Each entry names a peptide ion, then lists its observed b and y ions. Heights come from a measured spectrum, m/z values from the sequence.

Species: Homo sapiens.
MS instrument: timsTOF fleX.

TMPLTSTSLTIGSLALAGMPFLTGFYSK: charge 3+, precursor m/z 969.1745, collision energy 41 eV
631.3120 24 = b6
702.3457 67 = y6
716.3707 10 = y13(2+)
819.3917 12 = b8
880.4580 32 = y17(2+)
932.4758 44 = b9
962.4982 25 = y8
987.5239 28 = y19(2+)
1033.5234 36 = b10
1059.5509 100 = y9
1146.6075 33 = b11
1190.5914 30 = y10
1247.6129 21 = y11

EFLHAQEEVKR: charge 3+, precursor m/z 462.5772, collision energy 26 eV
542.2589 85 = b9(2+)
598.2984 78 = b5
859.4632 96 = y7
984.4421 100 = b8
996.5221 85 = y8

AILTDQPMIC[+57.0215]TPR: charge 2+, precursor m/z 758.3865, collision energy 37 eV
272.1717 43 = y2
533.2501 48 = y4
646.3341 63 = y5
870.4390 83 = b8
874.4274 48 = y7
983.5230 17 = b9
1002.4860 100 = y8
1117.5128 71 = y9
1218.5605 67 = y10

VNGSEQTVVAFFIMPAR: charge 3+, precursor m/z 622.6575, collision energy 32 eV
815.3893 77 = b8
881.4702 64 = y7
914.4578 77 = b9
952.5073 52 = y8
985.4949 25 = b10
1051.5757 100 = y9
1132.5634 30 = b11